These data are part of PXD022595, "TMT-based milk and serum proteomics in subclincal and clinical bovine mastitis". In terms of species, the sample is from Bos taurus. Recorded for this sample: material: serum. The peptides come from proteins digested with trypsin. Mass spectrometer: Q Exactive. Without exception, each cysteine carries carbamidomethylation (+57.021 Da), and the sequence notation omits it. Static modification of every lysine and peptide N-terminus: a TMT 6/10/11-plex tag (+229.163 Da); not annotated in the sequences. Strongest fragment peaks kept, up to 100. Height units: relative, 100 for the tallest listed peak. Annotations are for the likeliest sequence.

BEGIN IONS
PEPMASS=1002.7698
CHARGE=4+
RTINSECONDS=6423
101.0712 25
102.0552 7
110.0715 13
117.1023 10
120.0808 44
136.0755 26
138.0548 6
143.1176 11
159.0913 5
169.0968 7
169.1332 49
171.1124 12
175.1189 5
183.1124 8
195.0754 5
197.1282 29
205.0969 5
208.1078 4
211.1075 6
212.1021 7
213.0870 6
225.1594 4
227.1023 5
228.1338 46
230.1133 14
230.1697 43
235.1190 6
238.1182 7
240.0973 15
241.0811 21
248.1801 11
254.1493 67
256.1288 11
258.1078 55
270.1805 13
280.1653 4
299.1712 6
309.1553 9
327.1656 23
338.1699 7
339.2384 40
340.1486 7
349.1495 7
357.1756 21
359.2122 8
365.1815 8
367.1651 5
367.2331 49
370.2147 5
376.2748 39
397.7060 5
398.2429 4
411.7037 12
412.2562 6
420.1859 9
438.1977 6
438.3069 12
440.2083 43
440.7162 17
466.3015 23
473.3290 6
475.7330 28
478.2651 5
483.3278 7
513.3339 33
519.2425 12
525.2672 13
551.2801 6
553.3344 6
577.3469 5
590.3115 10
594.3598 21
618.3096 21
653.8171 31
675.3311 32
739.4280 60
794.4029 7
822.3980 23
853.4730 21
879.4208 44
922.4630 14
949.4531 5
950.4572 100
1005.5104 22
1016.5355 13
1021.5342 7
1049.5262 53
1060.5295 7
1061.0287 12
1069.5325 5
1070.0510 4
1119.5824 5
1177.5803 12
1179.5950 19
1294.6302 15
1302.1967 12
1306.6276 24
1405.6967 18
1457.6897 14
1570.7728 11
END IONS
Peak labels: {"y1": 376.2748, "y2": 513.3339, "y4": 739.4280, "y4^2": 370.2147, "y5": 853.4730, "y6": 1016.5355, "y7": 1179.5950, "y8": 1294.6302, "y9": 1457.6897, "y10": 1570.7728, "y15^2": 1005.5104, "y16^2": 1069.5325, "y21^2": 1302.1967, "b1": 359.2122, "b2": 519.2425, "b3": 618.3096, "b4": 675.3311, "b5": 822.3980, "b6": 879.4208, "b7": 950.4572, "b8": 1049.5262, "b9": 1177.5803, "b10": 1306.6276, "b11": 1405.6967, "y16-H2O^2": 1060.5295, "y16-NH3^2": 1061.0287, "a5": 794.4029, "a7": 922.4630, "a8": 1021.5342, "int(AV-CO)": 143.1176, "int(PA)": 169.0968, "int(VP-CO)": 169.1332, "int(AV)": 171.1124, "int(VP)": 197.1282, "int(GF)": 205.0969, "int(NP)": 212.1021, "int(PE)": 227.1023, "int(VQ)": 228.1338, "int(ASA)": 230.1133, "int(PAS-H2O)": 238.1182, "int(QE-H2O)": 240.0973, "int(PVG)": 254.1493, "int(PAS)": 256.1288, "int(QE)": 258.1078, "int(VGL)": 270.1805, "int(AVQ)": 299.1712, "int(PASA)": 327.1656, "int(VQE)": 357.1756, "int(PVGL)": 367.2331, "int(PVGLV)": 466.3015, "int(PASAIL)": 553.3344, "int(PVGLVQ)": 594.3598, "imm. Q": 101.0712, "imm. E": 102.0552, "imm. H": 110.0715, "imm. F": 120.0808, "imm. Y": 136.0755, "tag ion": 230.1697}
Best match: ECVGFGAVQEVPVGLVQPASAILYDYYNPEHK (99%)
Molecular formula: C178[13C]8H281N41[15N]2O53S; Monoisotopic mass: 4007.0545 Da; Precursor mass error: -1.1 ppm; Backbone bonds with an ion: 22 of 31; Order not fixed by the main ion series: P12-V16, P18-I22, P29-E30